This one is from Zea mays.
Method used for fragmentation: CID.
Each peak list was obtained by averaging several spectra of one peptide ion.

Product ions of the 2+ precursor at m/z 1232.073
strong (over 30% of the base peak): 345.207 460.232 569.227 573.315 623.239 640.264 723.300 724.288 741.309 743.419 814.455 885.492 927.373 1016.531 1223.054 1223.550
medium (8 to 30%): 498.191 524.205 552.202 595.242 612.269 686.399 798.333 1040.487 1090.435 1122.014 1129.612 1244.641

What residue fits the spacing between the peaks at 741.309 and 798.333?
A difference of 57.024 is observed; it matches glycine (G), residue mass 57.021.

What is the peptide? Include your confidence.
#1 YGYNAATGEYEDLMAAGIIDPTK, probability 99%

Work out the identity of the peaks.
743.419 [y7], 640.264 [b6], 814.455 [y8], 885.492 [y9], 460.232 [y4], 741.309 [b7], 569.227 [b5], 345.207 [y3], 1223.550 [p-17(2+)], 927.373 [b9], 573.315 [y5], 623.239 [b6-17], 724.288 [b7-17], 1016.531 [y10], 723.300 [b7-18], 1223.054 [p-18(2+)], 498.191 [b4], 552.202 [b5-17], 798.333 [b8], 612.269 [a6], 686.399 [y6], 1090.435 [b10], 1040.487 [y20(2+)], 1129.612 [y11], 1244.641 [y12], 1122.014 [y21(2+)]

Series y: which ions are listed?
y3, y4, y5, y6, y7, y8, y9, y10, y11, y12, y20 and y21.